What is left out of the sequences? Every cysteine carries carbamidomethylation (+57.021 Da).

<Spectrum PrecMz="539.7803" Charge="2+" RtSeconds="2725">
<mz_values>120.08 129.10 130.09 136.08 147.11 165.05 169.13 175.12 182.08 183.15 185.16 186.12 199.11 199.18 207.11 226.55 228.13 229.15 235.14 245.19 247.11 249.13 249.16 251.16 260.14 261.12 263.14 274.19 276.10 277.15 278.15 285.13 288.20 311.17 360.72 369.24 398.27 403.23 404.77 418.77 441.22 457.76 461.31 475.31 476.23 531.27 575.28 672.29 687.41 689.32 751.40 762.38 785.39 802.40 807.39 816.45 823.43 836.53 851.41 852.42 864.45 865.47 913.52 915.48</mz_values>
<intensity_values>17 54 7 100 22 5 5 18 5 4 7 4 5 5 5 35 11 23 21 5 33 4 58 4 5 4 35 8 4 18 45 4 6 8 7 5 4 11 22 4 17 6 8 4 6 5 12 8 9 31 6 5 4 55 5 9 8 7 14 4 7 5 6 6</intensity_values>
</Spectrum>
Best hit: YLLNGDEVR
Estimated probability: 99%
Alternatives: nothing close
Modified residues: none
Elemental formula: C47H75N13O16
Backbone bonds with an ion: 7 of 8
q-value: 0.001
Protein's organism: Fervidobacterium pennivorans
Residues the ladder does not order: G5-D6
Peak annotations: [(136.08, "imm Y"), (175.12, "y1"), (249.16, "a2"), (274.19, "y2"), (277.15, "b2"), (403.23, "y3"), (531.27, "precursor-NH3^2+"), (575.28, "y5"), (672.29, "y6-NH3"), (689.32, "y6"), (802.40, "y7"), (915.48, "y8")]

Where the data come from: Species: Fervidobacterium pennivorans DSM 9078. Digested with trypsin. The measurements were made on Orbitrap Exploris 480.